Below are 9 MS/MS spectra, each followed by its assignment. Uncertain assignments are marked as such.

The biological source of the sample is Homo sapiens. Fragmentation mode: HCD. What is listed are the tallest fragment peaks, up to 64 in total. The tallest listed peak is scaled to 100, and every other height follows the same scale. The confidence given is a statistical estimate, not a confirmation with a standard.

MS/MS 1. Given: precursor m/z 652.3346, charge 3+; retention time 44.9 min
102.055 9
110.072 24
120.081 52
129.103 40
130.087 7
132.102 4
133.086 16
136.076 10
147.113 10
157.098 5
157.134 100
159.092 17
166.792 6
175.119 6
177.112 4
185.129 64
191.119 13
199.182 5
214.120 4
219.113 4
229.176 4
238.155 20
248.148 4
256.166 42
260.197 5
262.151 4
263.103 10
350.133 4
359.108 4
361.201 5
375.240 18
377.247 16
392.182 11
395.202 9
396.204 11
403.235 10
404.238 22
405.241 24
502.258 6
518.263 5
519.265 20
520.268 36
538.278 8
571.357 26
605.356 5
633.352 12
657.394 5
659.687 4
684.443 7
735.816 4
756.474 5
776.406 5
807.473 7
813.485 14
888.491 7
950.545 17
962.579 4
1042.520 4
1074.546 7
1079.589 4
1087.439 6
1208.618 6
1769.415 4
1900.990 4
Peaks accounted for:
102.055  imm. E
110.072  imm. H
120.081  imm. F
157.134  a2+
175.119  y1+
185.129  b2+
191.119  internal-AF-CO
219.113  internal-AF
238.155  b3-H2O+
256.166  b3+
262.151  y2+
375.240  y3+
403.235  b4+
571.357  y5+
684.443  y6+
813.485  y7+
950.545  y8+
1079.589  y9+
Assignment: ALAFSEQEEHELPVLSR (confidence 0.99)
Order not shown by the fragments: A1-L2, S5-E8, P13-V14

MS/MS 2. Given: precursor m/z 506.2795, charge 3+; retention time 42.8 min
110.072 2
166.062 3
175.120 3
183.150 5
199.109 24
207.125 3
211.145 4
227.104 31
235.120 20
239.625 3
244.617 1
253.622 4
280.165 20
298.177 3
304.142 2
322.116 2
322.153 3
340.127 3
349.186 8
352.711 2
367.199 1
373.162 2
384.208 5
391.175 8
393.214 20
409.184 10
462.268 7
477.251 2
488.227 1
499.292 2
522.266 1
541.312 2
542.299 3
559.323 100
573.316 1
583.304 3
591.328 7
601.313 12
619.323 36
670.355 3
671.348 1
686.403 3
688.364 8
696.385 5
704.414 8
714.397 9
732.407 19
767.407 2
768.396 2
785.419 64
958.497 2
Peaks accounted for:
110.072  imm. H
175.120  y1+
183.150  internal-PL-CO
199.109  internal-PE-CO
207.125  a2+
211.145  internal-PL
227.104  internal-PE
235.120  b2+
244.617  b5-H2O++
253.622  b5++
280.165  y5++
298.177  internal-SPL
304.142  b3-H2O+
322.153  b3+
349.186  y3+
384.208  y7-H2O++
391.175  b4-H2O+
393.214  y7++
409.184  b4+
462.268  y4+
488.227  b5-H2O+
541.312  y5-H2O+
542.299  y5-NH3+
559.323  y5+
591.328  a6+
601.313  b6-H2O+
619.323  b6+
670.355  y6-H2O+
688.364  y6+
704.414  a7+
714.397  b7-H2O+
732.407  b7+
767.407  y7-H2O+
768.396  y7-NH3+
785.419  y7+
958.497  b9+
Assignment: PHSSPLLPEPLSSR (confidence 0.99)
Order not shown by the fragments: P1-H2

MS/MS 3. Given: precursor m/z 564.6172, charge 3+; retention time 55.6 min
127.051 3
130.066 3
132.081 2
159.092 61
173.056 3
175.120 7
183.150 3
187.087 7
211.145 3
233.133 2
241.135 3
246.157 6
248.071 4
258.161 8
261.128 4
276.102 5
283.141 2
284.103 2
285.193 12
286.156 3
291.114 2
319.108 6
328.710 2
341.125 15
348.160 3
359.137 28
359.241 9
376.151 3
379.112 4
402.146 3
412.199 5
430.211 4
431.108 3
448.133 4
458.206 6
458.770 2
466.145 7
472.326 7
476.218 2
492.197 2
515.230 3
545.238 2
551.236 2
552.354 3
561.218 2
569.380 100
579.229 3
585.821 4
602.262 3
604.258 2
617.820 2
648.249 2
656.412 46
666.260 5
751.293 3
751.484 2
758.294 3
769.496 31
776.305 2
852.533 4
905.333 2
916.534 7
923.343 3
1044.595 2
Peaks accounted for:
159.092  imm. W
175.120  y1+
183.150  internal-PL-CO
211.145  internal-PL
233.133  internal-M(ox)L-CO
246.157  y2+
248.071  internal-SC(cam)
258.161  internal-WV-CO
261.128  internal-M(ox)L
276.102  internal-GAM(ox)
284.103  b2-H2O+
285.193  y5++
286.156  internal-WV
328.710  y6++
348.160  internal-M(ox)LS
359.241  y3+
458.770  y8++
472.326  y4+
552.354  y5-NH3+
569.380  y5+
648.249  b5+
656.412  y6+
751.484  y7-H2O+
758.294  b7-H2O+
769.496  y7+
776.305  b7+
852.533  y8-CH4SO+
905.333  b8-H2O+
916.534  y8+
923.343  b8+
1044.595  y10+
Assignment: DWVSC(cam)GAM(ox)LSPLLAR (confidence 0.99)
Order not shown by the fragments: D1-C5, G6-A7

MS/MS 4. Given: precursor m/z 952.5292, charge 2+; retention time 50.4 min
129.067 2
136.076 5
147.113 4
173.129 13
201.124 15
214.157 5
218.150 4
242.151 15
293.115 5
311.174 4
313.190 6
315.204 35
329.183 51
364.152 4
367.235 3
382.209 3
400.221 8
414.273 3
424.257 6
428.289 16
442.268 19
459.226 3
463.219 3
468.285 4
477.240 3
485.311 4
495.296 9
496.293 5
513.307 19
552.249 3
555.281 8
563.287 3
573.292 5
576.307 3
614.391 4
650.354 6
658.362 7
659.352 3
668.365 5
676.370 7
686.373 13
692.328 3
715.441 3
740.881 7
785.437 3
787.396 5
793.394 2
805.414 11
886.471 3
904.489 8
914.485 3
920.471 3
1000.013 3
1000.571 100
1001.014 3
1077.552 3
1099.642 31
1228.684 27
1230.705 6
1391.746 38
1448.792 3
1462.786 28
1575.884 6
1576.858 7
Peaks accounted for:
136.076  imm. Y
147.113  y1+
173.129  a2+
201.124  b2+
214.157  internal-LQ-CO
218.150  y2+
242.151  internal-LQ
293.115  internal-YE
311.174  b3-H2O+
313.190  internal-QIA
315.204  y3+
329.183  b3+
364.152  internal-AYE
414.273  a4+
424.257  b4-H2O+
428.289  y4+
442.268  b4+
463.219  internal-AYEV
477.240  internal-IAYE
485.311  a5+
495.296  b5-H2O+
513.307  b5+
573.292  internal-PTSTSV
614.391  y6+
658.362  b6-H2O+
676.370  b6+
715.441  y7+
785.437  y8-NH3+
787.396  b7-H2O+
805.414  b7+
886.471  b8-H2O+
904.489  b8+
1000.571  y10+
1099.642  y11+
1228.684  y12+
1391.746  y13+
1462.786  y14+
1575.884  y15+
Assignment: SLQIAYEVPTSTSVLPAK (confidence 0.99)
Order not shown by the fragments: S1-L2, P9-S11, S13-V14

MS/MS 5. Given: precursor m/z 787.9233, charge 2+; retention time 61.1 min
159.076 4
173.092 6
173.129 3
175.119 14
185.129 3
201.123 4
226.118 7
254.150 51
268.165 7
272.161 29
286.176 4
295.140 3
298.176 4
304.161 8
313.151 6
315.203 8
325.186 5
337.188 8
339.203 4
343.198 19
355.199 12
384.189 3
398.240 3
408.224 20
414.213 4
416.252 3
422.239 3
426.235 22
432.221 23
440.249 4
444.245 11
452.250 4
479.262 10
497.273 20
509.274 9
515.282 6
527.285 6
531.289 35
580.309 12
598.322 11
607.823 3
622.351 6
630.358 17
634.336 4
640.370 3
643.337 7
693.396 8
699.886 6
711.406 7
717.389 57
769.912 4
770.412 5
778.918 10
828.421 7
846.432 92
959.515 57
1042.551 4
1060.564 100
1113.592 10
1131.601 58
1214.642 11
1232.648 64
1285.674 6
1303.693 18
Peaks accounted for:
159.076  b2+
173.092  internal-AT
173.129  internal-SL-CO
175.119  y1+
185.129  internal-LA
201.123  internal-SL
254.150  b3-H2O+
268.165  internal-LAT-H2O
272.161  b3+
286.176  internal-LAT
304.161  y2+
315.203  a4+
325.186  b4-H2O+
343.198  b4+
414.213  y3-H2O+
416.252  a5+
426.235  b5-H2O+
432.221  y3+
444.245  b5+
497.273  b6-H2O+
515.282  b6+
531.289  y4+
598.322  b7-H2O+
607.823  y11-H2O++
630.358  y5+
643.337  y12-H2O++
699.886  y13-H2O++
711.406  b8-H2O+
717.389  y6+
778.918  parent-H2O++
828.421  y7-H2O+
846.432  y7+
959.515  y8+
1042.551  y9-H2O+
1060.564  y9+
1113.592  y10-H2O+
1131.601  y10+
1214.642  y11-H2O+
1232.648  y11+
1285.674  y12-H2O+
1303.693  y12+
Assignment: ASLATATLESVVQER (confidence 0.99)
Order not shown by the fragments: A1-S2

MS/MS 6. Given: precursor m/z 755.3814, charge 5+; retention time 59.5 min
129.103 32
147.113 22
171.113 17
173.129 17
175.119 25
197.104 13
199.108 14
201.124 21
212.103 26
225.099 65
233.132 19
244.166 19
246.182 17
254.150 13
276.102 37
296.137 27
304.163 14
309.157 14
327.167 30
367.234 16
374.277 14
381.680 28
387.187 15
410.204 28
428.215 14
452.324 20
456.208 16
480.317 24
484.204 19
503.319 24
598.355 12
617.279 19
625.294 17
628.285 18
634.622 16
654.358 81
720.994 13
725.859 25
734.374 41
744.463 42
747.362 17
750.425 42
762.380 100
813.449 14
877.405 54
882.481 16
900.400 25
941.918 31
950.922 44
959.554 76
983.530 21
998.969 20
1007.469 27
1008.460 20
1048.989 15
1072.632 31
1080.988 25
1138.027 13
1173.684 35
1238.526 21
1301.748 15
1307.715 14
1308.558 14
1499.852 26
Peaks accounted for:
129.103  y1-H2O+
147.113  y1+
171.113  internal-PT-CO
173.129  internal-IS-CO
197.104  a2+
199.108  internal-PT
201.124  internal-IS
225.099  b2+
246.182  y2+
296.137  b3+
309.157  internal-PTQ-H2O
327.167  internal-PTQ
374.277  y3+
381.680  b7++
428.215  internal-PTQT
503.319  y4+
617.279  b12++
625.294  b6+
720.994  b21+++
744.463  y7+
750.425  y14++
900.400  b18++
941.918  b19-H2O++
950.922  b19++
959.554  y9+
1007.469  b20++
1072.632  y10+
1080.988  b21++
1173.684  y11+
1301.748  y12+
1499.852  y14+
Assignment: SHAISEHVEDAGVHSGDATLM(ox)LPTQTISQGAIEKVK (confidence 0.99)
Order not shown by the fragments: S1-H2, I4-E6, V8-G12, V13-A18, P23-T24, S28-Q29, G30-I32

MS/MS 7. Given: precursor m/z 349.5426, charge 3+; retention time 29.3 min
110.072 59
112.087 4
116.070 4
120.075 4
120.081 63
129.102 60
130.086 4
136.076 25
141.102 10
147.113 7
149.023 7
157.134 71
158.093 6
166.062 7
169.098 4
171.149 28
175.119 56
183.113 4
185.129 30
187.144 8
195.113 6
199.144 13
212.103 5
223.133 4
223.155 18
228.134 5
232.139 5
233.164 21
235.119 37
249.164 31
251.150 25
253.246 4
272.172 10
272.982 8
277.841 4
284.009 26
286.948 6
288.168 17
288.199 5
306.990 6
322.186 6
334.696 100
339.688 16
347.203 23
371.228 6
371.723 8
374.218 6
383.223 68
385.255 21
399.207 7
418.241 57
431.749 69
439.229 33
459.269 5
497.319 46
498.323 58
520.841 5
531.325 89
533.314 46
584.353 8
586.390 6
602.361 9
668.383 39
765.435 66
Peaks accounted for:
110.072  imm. H
112.087  imm. R-NH3
141.102  internal-AP-CO
157.134  a2+
158.093  y1-NH3+
169.098  internal-AP
175.119  y1+
185.129  b2+
195.113  internal-PP
223.155  internal-HL-CO
235.119  internal-PH
251.150  internal-HL
288.168  y8+++
322.186  internal-HLA
334.696  y6++
347.203  y3+
374.218  y7-H2O++
383.223  y7++
418.241  y4+
431.749  y8++
531.325  y5+
668.383  y6+
765.435  y7+
Assignment: LAPPHLAATR (confidence 0.99)
Order not shown by the fragments: L1-A2, A8-T9

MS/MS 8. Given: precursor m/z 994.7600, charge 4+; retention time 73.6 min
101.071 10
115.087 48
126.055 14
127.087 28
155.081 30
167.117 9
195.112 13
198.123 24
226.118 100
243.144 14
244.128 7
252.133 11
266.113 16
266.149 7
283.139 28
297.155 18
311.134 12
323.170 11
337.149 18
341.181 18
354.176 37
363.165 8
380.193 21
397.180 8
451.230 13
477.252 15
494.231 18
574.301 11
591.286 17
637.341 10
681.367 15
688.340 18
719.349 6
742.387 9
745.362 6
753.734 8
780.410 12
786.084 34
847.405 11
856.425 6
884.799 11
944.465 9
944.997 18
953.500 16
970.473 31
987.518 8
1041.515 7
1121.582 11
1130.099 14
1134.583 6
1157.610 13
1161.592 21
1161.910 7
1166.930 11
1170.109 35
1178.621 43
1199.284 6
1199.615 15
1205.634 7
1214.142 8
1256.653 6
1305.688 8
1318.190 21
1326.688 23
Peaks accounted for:
101.071  imm. Q
127.087  internal-GP-CO
155.081  internal-GP
167.117  internal-PP-CO
195.112  internal-PP
198.123  a2+
226.118  b2+
244.128  y2+
252.133  internal-GPP
266.113  b3-NH3+
266.149  internal-PPA
283.139  b3+
297.155  internal-PQA
323.170  y3-H2O+
341.181  y3+
354.176  internal-PQQ
363.165  b4-NH3+
380.193  b4+
397.180  internal-GNPQ
451.230  internal-PQQP
494.231  internal-PPAGGN
574.301  b6+
637.341  y12++
681.367  y6+
742.387  b8+
753.734  y22+++
786.084  y23+++
856.425  b10+
884.799  y26+++
944.997  y18-NH3++
953.500  y18++
970.473  b11+
1121.582  y22-NH3++
1130.099  y22++
1134.583  y34+++
1166.930  y35+++
1170.109  y23-NH3++
1178.621  y23++
1199.284  y36+++
1199.615  y36+++ 13C
1205.634  y24-NH3++
1214.142  y24++
1256.653  y12-NH3+
1318.190  y26-NH3++
1326.688  y26++
Assignment: PQGPPPPAGGNPQQPQAPPAGQPQGPPRPPQGGRPSRPPQ as its M+1 isotope (confidence 0.55) or PQGPPPPAGGNPQQ(deam)PQAPPAGQPQGPPRPPQGGRPSRPPQ (confidence 0.15) or PQGPPPPAGGNPQ(deam)QPQAPPAGQPQGPPRPPQGGRPSRPPQ (confidence 0.15)

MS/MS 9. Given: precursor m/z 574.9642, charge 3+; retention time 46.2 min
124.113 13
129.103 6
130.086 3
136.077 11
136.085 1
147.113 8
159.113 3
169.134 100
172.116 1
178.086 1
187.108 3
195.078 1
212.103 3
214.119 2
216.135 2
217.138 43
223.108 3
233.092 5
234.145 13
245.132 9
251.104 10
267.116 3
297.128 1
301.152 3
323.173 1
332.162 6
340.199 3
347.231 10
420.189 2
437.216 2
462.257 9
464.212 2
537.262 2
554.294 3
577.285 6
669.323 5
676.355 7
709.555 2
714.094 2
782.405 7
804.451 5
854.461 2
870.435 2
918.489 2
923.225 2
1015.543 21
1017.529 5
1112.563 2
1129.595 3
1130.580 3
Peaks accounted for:
129.103  y1-H2O+
130.086  y1-NH3+
136.077  imm. Y
147.113  y1+
159.113  internal-SV-CO
187.108  internal-SV
212.103  internal-NP
214.119  internal-VN
216.135  y2-H2O+
217.138  a2+
223.108  internal-YS-CO
233.092  internal-YS-H2O
234.145  y2+
245.132  b2+
251.104  internal-YS
301.152  internal-SVN
340.199  internal-PNK
347.231  y3+
462.257  y4+
464.212  internal-YSVN
554.294  internal-PNKVD
577.285  y5+
669.323  internal-PNKVDD
676.355  y6+
804.451  y7+
918.489  y8+
1015.543  y9+
1112.563  y10-NH3+
1129.595  y10+
Assignment: LMYSVNPNKVDDLSK (confidence 0.99)
Order not shown by the fragments: L1-M2, Y3-V5